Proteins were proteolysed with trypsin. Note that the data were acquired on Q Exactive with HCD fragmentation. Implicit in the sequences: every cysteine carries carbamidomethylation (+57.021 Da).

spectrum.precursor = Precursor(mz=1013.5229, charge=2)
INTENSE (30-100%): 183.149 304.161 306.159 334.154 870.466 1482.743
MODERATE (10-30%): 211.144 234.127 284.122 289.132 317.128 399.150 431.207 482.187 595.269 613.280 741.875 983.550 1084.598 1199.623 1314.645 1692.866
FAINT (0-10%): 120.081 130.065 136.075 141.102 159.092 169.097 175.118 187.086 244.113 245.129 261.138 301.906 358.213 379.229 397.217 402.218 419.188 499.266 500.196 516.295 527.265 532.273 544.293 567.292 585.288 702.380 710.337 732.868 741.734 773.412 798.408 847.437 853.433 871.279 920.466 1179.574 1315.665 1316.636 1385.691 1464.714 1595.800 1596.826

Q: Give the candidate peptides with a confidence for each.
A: WFPIPADDTLPAGILDER, probability 99%

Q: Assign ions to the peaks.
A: 120.081 imm. F, 141.102 internal-PA-CO, 159.092 imm. W, 169.097 internal-PA, 175.118 y1+, 183.149 internal-PI-CO, 211.144 internal-PI, 245.129 internal-FP, 284.122 internal-PAD, 304.161 y2+, 306.159 a2+, 334.154 b2+, 358.213 internal-FPI, 399.150 internal-PADD, 419.188 y3+, 431.207 b3+, 500.196 internal-PADDT, 516.295 a4+, 532.273 y4+, 544.293 b4+, 613.280 internal-PADDTL, 702.380 y6+, 732.868 y14-H2O++, 741.875 y14++, 773.412 y7+, 798.408 y15++, 853.433 y8-NH3+, 870.466 y8+, 920.466 y17++, 983.550 y9+, 1084.598 y10+, 1199.623 y11+, 1314.645 y12+, 1385.691 y13+, 1464.714 y14-H2O+, 1482.743 y14+, 1692.866 y16+

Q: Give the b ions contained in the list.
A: b2, b3 and b4.

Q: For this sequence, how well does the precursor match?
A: m/z calculated: 1013.5176. Resulting error: +5.2 ppm.